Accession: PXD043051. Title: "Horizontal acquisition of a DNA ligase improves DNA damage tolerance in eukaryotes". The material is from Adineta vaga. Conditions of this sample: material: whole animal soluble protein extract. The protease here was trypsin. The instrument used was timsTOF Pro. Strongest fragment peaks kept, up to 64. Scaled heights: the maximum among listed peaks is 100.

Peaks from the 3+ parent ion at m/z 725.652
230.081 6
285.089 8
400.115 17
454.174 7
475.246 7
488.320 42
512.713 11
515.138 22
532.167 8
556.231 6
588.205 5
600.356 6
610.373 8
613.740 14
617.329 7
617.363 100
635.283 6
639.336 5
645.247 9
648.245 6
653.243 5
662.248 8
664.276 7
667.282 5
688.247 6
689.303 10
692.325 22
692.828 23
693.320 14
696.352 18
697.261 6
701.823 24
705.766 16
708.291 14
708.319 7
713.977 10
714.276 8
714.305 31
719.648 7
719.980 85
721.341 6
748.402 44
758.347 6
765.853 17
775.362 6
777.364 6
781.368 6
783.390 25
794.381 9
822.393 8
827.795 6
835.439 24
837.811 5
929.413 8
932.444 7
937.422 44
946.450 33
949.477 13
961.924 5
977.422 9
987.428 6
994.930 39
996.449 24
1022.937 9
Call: WDDDLQHNSDNSMETLVR - firm, 99%
Modifications: none | Formula: C89H135N27O35S | Monoisotopic mass: 2173.9335 Da | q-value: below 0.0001 | Precursor neutral mass: 2173.934 Da | Residues the ladder does not order: H7-N8, T15-R18
Peaks accounted for: 475.246 y8²⁺, 488.320 y4, 512.713 b8²⁺, 532.167 b4, 556.231 b9²⁺, 613.740 b10²⁺, 617.363 y5, 645.247 b5, 662.248 b11-NH3²⁺, 692.828 y12-H2O²⁺, 693.320 y12-NH3²⁺, 701.823 y12²⁺, 705.766 b12-NH3²⁺, 714.276 b12²⁺, 719.648 p-H2O³⁺, 719.980 p-NH3³⁺, 748.402 y6, 765.853 y13²⁺, 822.393 y14²⁺, 835.439 y7, 932.444 y8-NH3, 937.422 y16²⁺, 949.477 y8, 994.930 y17²⁺